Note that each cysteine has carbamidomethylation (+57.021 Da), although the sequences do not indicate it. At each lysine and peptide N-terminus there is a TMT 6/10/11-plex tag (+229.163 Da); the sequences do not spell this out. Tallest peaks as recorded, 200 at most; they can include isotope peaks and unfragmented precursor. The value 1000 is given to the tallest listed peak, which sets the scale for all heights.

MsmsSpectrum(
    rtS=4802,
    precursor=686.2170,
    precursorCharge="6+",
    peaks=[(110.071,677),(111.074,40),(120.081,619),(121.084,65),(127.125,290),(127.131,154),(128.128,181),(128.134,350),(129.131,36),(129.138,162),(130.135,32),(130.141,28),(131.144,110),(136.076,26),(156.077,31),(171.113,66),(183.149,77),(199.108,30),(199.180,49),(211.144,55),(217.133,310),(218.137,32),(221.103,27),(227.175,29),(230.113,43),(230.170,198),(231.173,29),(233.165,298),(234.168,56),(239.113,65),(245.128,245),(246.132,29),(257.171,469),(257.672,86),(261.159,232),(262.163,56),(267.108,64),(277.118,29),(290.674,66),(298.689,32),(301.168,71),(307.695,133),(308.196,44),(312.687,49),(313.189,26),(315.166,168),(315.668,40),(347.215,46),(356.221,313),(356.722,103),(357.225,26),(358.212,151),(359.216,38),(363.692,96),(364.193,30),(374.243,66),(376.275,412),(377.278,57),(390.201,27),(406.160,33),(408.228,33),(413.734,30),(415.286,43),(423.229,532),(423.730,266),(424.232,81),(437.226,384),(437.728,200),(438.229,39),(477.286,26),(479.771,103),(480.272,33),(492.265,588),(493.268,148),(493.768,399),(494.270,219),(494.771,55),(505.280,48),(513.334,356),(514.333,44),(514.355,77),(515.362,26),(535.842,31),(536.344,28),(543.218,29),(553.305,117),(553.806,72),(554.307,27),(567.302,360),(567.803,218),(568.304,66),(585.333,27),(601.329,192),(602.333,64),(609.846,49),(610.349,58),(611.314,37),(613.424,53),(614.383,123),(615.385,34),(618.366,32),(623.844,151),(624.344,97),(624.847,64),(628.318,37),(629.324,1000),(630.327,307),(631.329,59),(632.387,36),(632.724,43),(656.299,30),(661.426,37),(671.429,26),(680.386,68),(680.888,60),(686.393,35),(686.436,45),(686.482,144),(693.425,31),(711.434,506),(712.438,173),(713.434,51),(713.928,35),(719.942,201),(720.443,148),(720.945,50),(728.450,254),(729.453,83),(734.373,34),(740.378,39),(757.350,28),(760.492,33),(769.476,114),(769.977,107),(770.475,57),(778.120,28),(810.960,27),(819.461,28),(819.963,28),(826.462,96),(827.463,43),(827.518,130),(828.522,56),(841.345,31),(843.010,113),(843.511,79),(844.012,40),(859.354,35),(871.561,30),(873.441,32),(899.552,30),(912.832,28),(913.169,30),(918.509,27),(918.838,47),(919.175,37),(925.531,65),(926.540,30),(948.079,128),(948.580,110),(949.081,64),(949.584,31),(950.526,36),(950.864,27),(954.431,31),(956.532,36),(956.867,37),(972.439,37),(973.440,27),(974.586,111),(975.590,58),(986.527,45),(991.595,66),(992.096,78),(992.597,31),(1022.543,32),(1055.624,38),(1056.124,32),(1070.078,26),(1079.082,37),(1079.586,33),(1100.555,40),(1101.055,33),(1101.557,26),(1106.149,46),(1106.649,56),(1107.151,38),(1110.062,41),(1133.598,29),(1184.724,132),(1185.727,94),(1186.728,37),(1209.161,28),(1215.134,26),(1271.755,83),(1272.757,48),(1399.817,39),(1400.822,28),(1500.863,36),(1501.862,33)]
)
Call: FDHPFLFIIFEEHTQSPIFVGKVVDPTHK
Conf.: 50%
Competing matches: FDHPFLFIIFEEHTQSPLFVGKVVDPTHK (50%)
The I/L forms fit the peaks equally well.
Observed mass: 4111.258 Da
Fragment matches, assuming the first: 110.071 [H immonium], 111.074 [H immonium iso1], 120.081 [F immonium], 121.084 [F immonium iso1], 127.125 [reporter], 127.131 [reporter], 128.128 [reporter], 128.134 [reporter], 129.131 [reporter], 129.138 [reporter], 130.135 [reporter], 130.141 [reporter], 131.144 [reporter], 171.113 [internal-PT-CO], 183.149 [internal-PI-CO], 199.108 [internal-PT], 199.180 [internal-II-CO], 211.144 [internal-PI], 217.133 [internal-PF-CO], 218.137 [internal-PF-CO iso1], 221.103 [internal-HT-H2O], 227.175 [internal-II], 230.113 [internal-TQ], 230.170 [tag ion], 231.173 [tag ion iso1], 233.165 [internal-FL-CO], 234.168 [internal-FL-CO iso1], 239.113 [internal-HT], 245.128 [internal-PF], 246.132 [internal-PF iso1], 257.171 [y2²⁺], 257.672 [y2²⁺ iso1], 261.159 [internal-FL], 262.163 [internal-FL iso1], 267.108 [internal-EH], 277.118 [internal-FE], 298.689 [y3-H2O²⁺], 307.695 [y3²⁺], 308.196 [y3²⁺ iso1], 315.166 [b3²⁺], 315.668 [b3²⁺ iso1], 347.215 [y4-H2O²⁺], 356.221 [y4²⁺], 356.722 [y4²⁺ iso1], 357.225 [y4²⁺ iso2], 358.212 [internal-PFL], 359.216 [internal-PFL iso1], 363.692 [b4²⁺], 364.193 [b4²⁺ iso1], 374.243 [internal-LFI], 376.275 [y1], 377.278 [y1 iso1], 390.201 [internal-IFE], 406.160 [internal-FEE], 408.228 [internal-FLF], 413.734 [y5²⁺], 415.286 [internal-GK], 437.226 [b5²⁺], 437.728 [b5²⁺ iso1], 438.229 [b5²⁺ iso2], 492.265 [b2], 493.268 [b2 iso1], 493.768 [b6²⁺], 494.270 [b6²⁺ iso1], 494.771 [b6²⁺ iso2], 505.280 [internal-PFLF], 513.334 [y2], 514.333 [y2 iso1], 514.355 [internal-VGK], 515.362 [internal-VGK iso1], 543.218 [internal-FEEH], 567.302 [b7²⁺], 567.803 [b7²⁺ iso1], 568.304 [b7²⁺ iso2], 601.329 [a3], 602.333 [a3 iso1], 611.314 [b3-H2O], 613.424 [internal-VGKV], 614.383 [y3], 615.385 [y3 iso1], 618.366 [internal-PFLFI], 623.844 [b8²⁺], 624.344 [b8²⁺ iso1], 624.847 [b8²⁺ iso2], 629.324 [b3], 630.327 [b3 iso1], 631.329 [b3 iso2], 632.387 [y13³⁺], 632.724 [y13³⁺ iso1], 661.426 [internal-FVGK], 671.429 [internal-KVVD], 680.386 [b9²⁺], 680.888 [b9²⁺ iso1], 693.425 [y4-H2O], 711.434 [y4], 712.438 [y4 iso1], 719.942 [y9²⁺], 720.443 [y9²⁺ iso1], 720.945 [y9²⁺ iso2], 769.476 [y10²⁺], 769.977 [y10²⁺ iso1], 770.475 [y10²⁺ iso2], 826.462 [y5], 827.463 [y5 iso1], 843.010 [y11²⁺], 843.511 [y11²⁺ iso1], 844.012 [y11²⁺ iso2], 871.561 [internal-PIFVGK], 873.441 [b5], 899.552 [y12²⁺], 918.509 [y20³⁺], 918.838 [y20³⁺ iso1], 919.175 [y20³⁺ iso2], 925.531 [y6], 926.540 [y6 iso1], 948.079 [y13²⁺], 948.580 [y13²⁺ iso1], 949.081 [y13²⁺ iso2], 949.584 [y13²⁺ iso3], 986.527 [b6], 991.595 [y14²⁺], 992.096 [y14²⁺ iso1], 992.597 [y14²⁺ iso2], 1055.624 [y15²⁺], 1056.124 [y15²⁺ iso1], 1100.555 [b16-H2O²⁺], 1101.055 [b16-H2O²⁺ iso1], 1101.557 [b16-H2O²⁺ iso2], 1106.149 [y16²⁺], 1106.649 [y16²⁺ iso1], 1107.151 [y16²⁺ iso2], 1133.598 [b7]

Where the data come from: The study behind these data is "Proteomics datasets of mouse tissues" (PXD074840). The analysed material came from Mus musculus. Conditions of this sample: strain: C57BL/6N; sex: male and female mixed in TMT set. The proteins were cleaved with trypsin. Recorded with HCD fragmentation (instrument: Orbitrap Exploris 240).